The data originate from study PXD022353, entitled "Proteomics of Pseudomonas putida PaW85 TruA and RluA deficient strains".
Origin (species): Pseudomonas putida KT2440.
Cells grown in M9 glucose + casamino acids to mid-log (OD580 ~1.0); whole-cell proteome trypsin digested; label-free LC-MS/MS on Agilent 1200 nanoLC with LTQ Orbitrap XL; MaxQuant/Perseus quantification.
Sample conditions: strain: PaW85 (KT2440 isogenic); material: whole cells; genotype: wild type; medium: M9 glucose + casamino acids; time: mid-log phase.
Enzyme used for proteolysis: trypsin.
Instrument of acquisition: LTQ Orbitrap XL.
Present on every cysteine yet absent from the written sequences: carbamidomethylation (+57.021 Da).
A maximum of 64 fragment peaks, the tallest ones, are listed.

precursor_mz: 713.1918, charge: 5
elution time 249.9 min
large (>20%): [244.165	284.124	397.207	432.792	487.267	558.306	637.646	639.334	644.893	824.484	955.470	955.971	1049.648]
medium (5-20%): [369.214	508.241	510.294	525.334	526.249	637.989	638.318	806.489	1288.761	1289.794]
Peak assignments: y2 +PK (244.165) | y9 (1049.648) | y12++ +PAA (644.893) | b5 (526.249) | b6 +I (639.334) | b5-H2O (508.241) | int PAD (284.124) | int IPAD (397.207) | int PADII (510.294)
Likeliest peptide: EIPADIIYEDDQILAFKDIAPAAPVHFLVIPK
Chance of being right: 60%
Precursor neutral mass: 3560.923 Da